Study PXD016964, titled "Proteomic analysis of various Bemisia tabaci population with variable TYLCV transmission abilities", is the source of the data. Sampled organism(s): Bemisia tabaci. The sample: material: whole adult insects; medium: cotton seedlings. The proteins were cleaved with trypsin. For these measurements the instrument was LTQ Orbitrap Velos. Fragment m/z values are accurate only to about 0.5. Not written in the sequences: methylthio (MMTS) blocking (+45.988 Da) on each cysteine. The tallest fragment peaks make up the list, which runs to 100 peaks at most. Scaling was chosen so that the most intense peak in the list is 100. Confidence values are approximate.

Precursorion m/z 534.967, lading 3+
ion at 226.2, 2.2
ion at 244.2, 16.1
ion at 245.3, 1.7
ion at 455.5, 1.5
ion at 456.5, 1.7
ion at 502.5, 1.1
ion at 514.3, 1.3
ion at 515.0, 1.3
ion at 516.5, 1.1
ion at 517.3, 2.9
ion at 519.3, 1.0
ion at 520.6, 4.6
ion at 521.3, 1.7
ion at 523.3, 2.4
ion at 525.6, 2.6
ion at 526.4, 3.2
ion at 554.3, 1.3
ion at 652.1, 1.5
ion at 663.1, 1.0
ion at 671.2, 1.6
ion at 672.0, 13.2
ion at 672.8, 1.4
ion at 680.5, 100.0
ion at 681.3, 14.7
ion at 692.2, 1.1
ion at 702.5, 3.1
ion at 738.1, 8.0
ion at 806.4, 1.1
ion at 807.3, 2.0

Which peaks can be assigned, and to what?
244.2,y2 +PK
525.6,y9²⁺
702.5,y13²⁺
738.1,y14²⁺ +A
680.5,b13²⁺
226.2,y2-H2O
526.4,a6

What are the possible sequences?
KAAALVNKDYGLDPK
Est. probability: 99%
Close rivals: n/a

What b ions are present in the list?
b13.

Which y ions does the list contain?
y2, y9, y13 and y14.

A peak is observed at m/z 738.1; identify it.
m/z 738.1 is identified as y14²⁺, representing the last 14 residues (AAALVNKDYGLDPK), charge 2+.